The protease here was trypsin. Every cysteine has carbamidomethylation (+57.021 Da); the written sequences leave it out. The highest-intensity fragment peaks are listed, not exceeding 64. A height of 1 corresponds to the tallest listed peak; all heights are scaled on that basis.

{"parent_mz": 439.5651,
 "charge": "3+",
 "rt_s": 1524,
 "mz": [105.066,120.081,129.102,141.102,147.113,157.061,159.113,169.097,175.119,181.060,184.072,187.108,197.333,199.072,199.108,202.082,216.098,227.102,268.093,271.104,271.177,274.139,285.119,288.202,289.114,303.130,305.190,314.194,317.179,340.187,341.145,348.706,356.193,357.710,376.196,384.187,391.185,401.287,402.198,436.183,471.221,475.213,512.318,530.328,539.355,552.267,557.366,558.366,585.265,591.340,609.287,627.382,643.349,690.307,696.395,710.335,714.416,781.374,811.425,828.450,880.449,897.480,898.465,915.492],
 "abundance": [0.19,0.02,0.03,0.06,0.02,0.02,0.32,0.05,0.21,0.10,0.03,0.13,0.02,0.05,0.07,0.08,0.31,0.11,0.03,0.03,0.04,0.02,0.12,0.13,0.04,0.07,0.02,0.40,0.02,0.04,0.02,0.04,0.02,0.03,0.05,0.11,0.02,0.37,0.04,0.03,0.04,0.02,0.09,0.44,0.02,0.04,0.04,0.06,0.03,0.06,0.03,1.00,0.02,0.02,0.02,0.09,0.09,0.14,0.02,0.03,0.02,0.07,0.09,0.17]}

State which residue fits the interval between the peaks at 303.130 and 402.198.
Gap: 99.068 | Match: valine (V) | Residue mass: 99.068

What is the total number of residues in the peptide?
A total of 12 residues.

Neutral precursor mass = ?
1315.673 Da, found by subtracting 1.00728 from the m/z and multiplying the difference by 3.

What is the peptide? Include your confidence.
SQSVSNSPEIIR
Confidence: 99%
Runners-up: none

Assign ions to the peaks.
627.382 y5 | 530.328 y4 | 314.194 y5²⁺ | 401.287 y3 | 159.113 int. SV-CO | 216.098 b2 | 175.119 y1 | 915.492 y8 | 187.108 int. SV | 288.202 y2 | 285.119 b3-H2O | 227.102 int. PE | 384.187 b4-H2O | 512.318 y4-H2O | 898.465 y8-NH3 | 714.416 y6 | 202.082 int. SN | 199.108 int. PE-CO | 897.480 y8-H2O | 303.130 b3 | 169.097 int. SV-H2O | 199.072 b2-NH3 | 340.187 int. PEI | 348.706 y6-H2O²⁺ | 471.221 b5-H2O | 289.114 int. SNS | 402.198 b4 | 271.177 y2-NH3 | 357.710 y6²⁺ | 184.072 int. SN-H2O | 828.450 y7 | 271.104 int. SNS-H2O | 585.265 b6-H2O | 696.395 y6-H2O | 274.139 int. SVS | 305.190 y5-H2O²⁺ | 690.307 b7 | 811.425 y7-NH3

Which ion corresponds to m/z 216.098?
The peak at m/z 216.098 is assigned to b2, which represents the first 2 residues (SQ), charge 1+.